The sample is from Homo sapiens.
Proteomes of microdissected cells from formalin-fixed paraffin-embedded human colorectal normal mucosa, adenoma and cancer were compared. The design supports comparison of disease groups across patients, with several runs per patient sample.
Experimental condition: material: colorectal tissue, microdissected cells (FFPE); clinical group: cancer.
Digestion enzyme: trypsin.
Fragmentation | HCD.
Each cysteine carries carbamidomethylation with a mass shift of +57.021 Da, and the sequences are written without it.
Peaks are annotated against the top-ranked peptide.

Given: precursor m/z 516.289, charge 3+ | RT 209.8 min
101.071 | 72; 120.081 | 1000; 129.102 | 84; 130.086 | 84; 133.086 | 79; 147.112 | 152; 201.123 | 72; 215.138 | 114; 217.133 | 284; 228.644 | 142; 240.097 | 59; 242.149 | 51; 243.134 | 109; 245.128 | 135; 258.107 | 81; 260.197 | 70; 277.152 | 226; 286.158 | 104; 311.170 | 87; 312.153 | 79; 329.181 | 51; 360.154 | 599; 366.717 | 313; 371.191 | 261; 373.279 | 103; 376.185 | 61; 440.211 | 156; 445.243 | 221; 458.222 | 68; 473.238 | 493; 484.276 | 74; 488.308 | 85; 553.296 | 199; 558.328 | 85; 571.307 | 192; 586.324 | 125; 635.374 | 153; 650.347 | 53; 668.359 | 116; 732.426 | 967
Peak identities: 147.112 [y1 +K], 260.197 [y2 +I], 373.279 [y3 +L], 488.308 [y4 +D], 635.374 [y5 +F], 732.426 [y6 +P], 366.717 [y6²⁺], 243.134 [b2 +LE], 371.191 [b3 +Q], 484.276 [b4 +I], 571.307 [b5 +S], 668.359 [b6 +P], 129.102 [y1-H2O], 130.086 [y1-NH3], 553.296 [b5-H2O], 650.347 [b6-H2O], 215.138 [a2], 201.123 [int IS], 217.133 [int PF-CO], 240.097 [int EQ-H2O], 242.149 [int QI], 245.128 [int PF], 258.107 [int EQ], 311.170 [int QIS-H2O], 329.181 [int QIS], 360.154 [int PFD], 376.185 [int FDL], 445.243 [int ISPF], 458.222 [int EQIS], 473.238 [int PFDL], 586.324 [int PFDLI], 101.071 [immonium Q], 120.081 [immonium F]
Interpretation: LEQISPFPFDLIK
Assignment confidence: 99%
Modifications: none | Elemental formula: C75H115N15O20 | Calculated mass: 1545.8443 Da | Intensity explained: 88% | Bond coverage: 11 of 12 | Taxon: Homo sapiens | Observed mass: 1545.845 Da